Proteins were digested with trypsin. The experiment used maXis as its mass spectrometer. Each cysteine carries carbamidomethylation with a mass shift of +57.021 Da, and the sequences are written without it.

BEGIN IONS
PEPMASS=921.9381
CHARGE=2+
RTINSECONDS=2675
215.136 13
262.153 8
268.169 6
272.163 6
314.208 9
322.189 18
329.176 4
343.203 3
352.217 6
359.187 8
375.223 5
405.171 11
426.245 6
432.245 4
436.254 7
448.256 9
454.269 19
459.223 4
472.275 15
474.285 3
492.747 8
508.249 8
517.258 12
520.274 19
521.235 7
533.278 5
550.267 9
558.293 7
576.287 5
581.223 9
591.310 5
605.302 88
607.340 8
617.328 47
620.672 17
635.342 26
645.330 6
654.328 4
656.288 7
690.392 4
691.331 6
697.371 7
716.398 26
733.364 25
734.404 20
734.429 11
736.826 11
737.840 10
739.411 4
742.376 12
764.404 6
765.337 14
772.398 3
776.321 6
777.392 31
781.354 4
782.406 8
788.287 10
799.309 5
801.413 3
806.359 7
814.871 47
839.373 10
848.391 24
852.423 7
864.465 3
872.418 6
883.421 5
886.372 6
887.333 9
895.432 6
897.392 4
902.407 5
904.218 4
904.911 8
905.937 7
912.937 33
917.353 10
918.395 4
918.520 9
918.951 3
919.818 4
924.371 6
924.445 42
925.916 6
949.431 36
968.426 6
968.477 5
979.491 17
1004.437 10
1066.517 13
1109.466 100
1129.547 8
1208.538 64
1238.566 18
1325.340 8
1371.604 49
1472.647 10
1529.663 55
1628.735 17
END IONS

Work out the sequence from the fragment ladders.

A neutral mass of 1841.862 Da follows from the precursor at m/z 921.9381 with charge 2+.

y series, C-terminal residue first, counted from water plus a proton (19.018):
y2 322.189: +303.171 = perhaps F + R (order unknown)
y? 508.249: +186.060 = perhaps W, or A + D, or E + G (order unknown)
y? 605.302: +97.053 = P
y? 733.364: +128.062 = Q
y? 848.391: +115.027 = D
y? 949.431: +101.040 = T
y? 1109.466: +160.035 = C(+57.02)
y? 1208.538: +99.072 = V
y? 1371.604: +163.066 = Y
y? 1472.647: +101.043 = T
y? 1529.663: +57.016 = G
y? 1628.735: +99.072 = V
Delta (MH+ - last y): 214.13 = perhaps L/I + T (order unknown)

b ions read from the N-terminal end; the starting point is a proton (1.007):
b2 215.136: +214.129 = perhaps L/I + T (order unknown)
b3 314.208: +99.072 = V
b5 472.275: +158.067 = perhaps A + S, or G + T (order unknown)
b6 635.342: +163.067 = Y
b7 734.404: +99.062 = V
b? 1238.566: +504.162 = an unassigned stretch

Putting the steps together: <214.129>VGTYVCTDQP<186.060><303.171>. This is not a full sequence.

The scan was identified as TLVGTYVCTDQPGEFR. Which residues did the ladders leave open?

214.129: TL, 214.132 by calculation
186.060: GE, 186.064 by calculation
303.171: FR, 303.170 by calculation
The peptide's calculated mass is 1841.862 Da.

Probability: 0.99
Matched peaks: 215.14 b2; 314.21 b3; 322.19 y2; 454.27 b5-H2O; 472.28 b5; 508.25 y4; 605.30 y5; 607.34 a6; 617.33 b6-H2O; 635.34 b6; 716.40 b7-H2O; 733.36 y6; 734.40 b7; 736.83 y12²⁺; 765.34 y13²⁺; 806.36 y14-NH3²⁺; 814.87 y14²⁺; 848.39 y7; 912.94 p-H2O²⁺; 949.43 y8; 1109.47 y9; 1208.54 y10; 1238.57 b11; 1371.60 y11; 1472.65 y12; 1529.66 y13; 1628.74 y14